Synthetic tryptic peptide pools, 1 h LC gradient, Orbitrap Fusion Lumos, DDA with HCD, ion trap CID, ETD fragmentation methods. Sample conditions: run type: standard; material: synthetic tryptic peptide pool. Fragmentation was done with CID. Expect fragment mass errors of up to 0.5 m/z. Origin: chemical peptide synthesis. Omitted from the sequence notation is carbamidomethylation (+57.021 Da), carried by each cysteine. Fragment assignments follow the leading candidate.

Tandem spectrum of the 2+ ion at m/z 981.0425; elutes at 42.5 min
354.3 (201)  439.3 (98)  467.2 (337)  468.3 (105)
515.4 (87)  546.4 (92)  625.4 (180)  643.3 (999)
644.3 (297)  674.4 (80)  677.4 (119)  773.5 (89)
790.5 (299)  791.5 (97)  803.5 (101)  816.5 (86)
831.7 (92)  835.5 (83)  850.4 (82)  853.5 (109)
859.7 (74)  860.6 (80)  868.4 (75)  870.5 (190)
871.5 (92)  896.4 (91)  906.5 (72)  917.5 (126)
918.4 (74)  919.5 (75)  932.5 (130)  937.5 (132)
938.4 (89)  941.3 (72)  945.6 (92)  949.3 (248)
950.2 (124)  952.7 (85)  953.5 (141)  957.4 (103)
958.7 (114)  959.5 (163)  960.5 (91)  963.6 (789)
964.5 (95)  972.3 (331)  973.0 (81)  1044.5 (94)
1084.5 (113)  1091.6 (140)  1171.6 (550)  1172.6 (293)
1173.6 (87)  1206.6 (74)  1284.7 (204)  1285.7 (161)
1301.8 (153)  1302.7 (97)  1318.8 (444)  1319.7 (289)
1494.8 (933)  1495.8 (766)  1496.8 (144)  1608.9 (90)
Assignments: {"y7": 643.3, "y9 +NL": 870.5, "y11 +VD": 1084.5, "y12 +S": 1171.6, "y13 +I": 1284.7, "y15 +PI": 1494.8, "y17++ +QL": 868.4, "y18++ +Q": 932.5, "b3 +PQQ": 354.3, "b4 +L": 467.2, "b6 +PI": 677.4, "b7 +I": 790.5, "b10 +SVD": 1091.6, "b12 +NL": 1318.8, "y7-H2O": 625.4, "y9-NH3": 853.5, "b7-NH3": 773.5, "b8-NH3": 860.6, "b9-H2O": 958.7, "b9-NH3": 959.5, "b12-NH3": 1301.8, "a4": 439.3, "y6 or b5-H2O": 546.4, "prec-H2O++": 972.3, "b4 isotope": 468.3, "y7 isotope": 644.3, "b7 isotope": 791.5, "y9 isotope": 871.5, "b9-NH3 isotope": 960.5, "y12 isotope": 1172.6, "y13 isotope": 1285.7, "b12-NH3 isotope": 1302.7, "b12 isotope": 1319.7, "y15 isotope": 1495.8}
Possible peptides:
#1 PQQLPIISVDNLPPASSGK (0.99)
Calculated monoisotopic mass: 1960.0629 Da | Mass error: +3.8 ppm | Intensity explained: 70% | Bonds covered: 9 of 18 | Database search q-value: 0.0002 | Measured neutral mass: 1960.070 Da | Cleavage: one end was not made by the enzyme